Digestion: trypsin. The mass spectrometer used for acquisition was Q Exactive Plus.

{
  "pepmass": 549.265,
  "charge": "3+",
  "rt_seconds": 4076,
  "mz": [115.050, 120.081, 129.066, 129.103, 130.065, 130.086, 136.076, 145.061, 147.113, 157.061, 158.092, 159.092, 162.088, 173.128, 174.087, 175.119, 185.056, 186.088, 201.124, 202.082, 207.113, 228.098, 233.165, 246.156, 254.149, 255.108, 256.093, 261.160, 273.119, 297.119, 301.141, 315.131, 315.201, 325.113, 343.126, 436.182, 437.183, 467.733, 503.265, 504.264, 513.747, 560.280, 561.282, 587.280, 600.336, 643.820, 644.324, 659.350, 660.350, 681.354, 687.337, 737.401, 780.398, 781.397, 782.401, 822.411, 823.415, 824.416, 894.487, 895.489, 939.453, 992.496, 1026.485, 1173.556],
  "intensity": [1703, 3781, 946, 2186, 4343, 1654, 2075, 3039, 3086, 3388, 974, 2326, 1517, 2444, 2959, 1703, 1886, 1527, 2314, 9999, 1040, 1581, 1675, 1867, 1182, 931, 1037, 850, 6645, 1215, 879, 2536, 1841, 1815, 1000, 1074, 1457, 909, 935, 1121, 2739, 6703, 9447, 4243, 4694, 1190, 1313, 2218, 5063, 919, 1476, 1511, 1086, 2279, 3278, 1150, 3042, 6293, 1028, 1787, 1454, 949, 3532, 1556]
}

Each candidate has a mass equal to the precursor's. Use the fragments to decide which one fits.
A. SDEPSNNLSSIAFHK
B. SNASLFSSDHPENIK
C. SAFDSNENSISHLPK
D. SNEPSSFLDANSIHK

Candidate B.

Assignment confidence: 99%
Labelled peaks:
* 120.081 = immonium F
* 129.103 = y_1-18
* 130.086 = y_1-17
* 147.113 = y_1
* 174.087 = a_2
* 185.056 = b_2-17
* 202.082 = b_2
* 255.108 = b_3-18
* 256.093 = b_3-17
* 273.119 = b_3
* 343.126 = b_4-17
* 513.747 = y_9(2+)
* 587.280 = y_10(2+)
* 600.336 = y_5
* 643.820 = y_11(2+)
* 644.324 = y_11(2+) M+1
* 687.337 = y_12(2+)
* 737.401 = y_6
* 939.453 = y_8
* 1026.485 = y_9
* 1173.556 = y_10